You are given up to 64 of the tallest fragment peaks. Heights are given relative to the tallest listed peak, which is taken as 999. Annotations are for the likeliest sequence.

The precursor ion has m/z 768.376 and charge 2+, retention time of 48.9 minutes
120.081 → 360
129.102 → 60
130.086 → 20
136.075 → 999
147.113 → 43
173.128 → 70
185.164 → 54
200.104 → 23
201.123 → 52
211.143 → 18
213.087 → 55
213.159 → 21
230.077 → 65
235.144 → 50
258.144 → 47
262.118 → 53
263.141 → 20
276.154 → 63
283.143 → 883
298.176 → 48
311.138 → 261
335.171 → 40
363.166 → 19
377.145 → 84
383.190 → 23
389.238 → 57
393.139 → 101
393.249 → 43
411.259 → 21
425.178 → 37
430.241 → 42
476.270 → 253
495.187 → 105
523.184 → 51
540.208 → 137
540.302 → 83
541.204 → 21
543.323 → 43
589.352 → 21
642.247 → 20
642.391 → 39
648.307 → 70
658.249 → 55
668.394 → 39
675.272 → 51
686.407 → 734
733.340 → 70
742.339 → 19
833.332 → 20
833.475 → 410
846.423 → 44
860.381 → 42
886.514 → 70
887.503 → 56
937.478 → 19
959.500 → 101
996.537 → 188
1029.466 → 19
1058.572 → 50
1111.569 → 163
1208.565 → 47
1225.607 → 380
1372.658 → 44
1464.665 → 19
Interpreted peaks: y1 at 147.113; y2 at 276.154; y3 at 389.238; y4 at 476.270; y5 at 589.352; y6 at 686.407; y7 at 833.475; y8 at 996.537; y9 at 1111.569; y10 at 1225.607; b2 at 311.138; b3 at 425.178; b4 at 540.208; y1-18 at 129.102; y1-17 at 130.086; y2-18 at 258.144; y6-18 at 668.394; b4-17 at 523.184; a2 at 283.143; IS-28 internal at 173.128; IS internal at 201.123; PI internal at 211.143; ND internal at 230.077; FN internal at 262.118; PIS internal at 298.176; FND internal at 377.145; NDY internal at 393.139; PISL internal at 411.259; PISLE internal at 540.302; imm. F at 120.081; imm. Y at 136.075
Plausible peptides:
1. YFNDYFPISLEK | 99%
Modified residues: none
Molecular formula: C75H102N14O21
Bond coverage: 10 of 11
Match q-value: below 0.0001
Neutral mass: 1534.737 Da
Stretches of unproven order: Y1-F2

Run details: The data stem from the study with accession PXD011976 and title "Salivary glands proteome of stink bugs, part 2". Derived from Nezara viridula. The digest was prepared with trypsin. Data were collected on Q Exactive Plus.